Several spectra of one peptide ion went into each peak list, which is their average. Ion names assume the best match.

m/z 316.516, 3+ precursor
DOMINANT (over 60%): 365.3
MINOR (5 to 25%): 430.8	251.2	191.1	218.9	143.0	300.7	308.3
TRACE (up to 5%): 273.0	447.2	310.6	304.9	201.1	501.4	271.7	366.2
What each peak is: 501.4 y4, 251.2 y4(2+), 365.3 y6(2+), 430.8 y7(2+), 218.9 b2, 447.2 b4, 191.1 a2, 310.6 prec-H2O(3+)
Top candidate: SMLDVVRK
Confidence: near certain, 99%
Could also be: nothing close
Modified residues: none | Calculated mass: 946.5270 Da | Backbone bonds with an ion: 3 of 7 | Species: Escherichia coli | Residues the ladder does not order: L3-D4, V5-K8

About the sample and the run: Species of origin: Escherichia coli. Fragmentation technique: CID. Fragment tolerance: 0.5 m/z.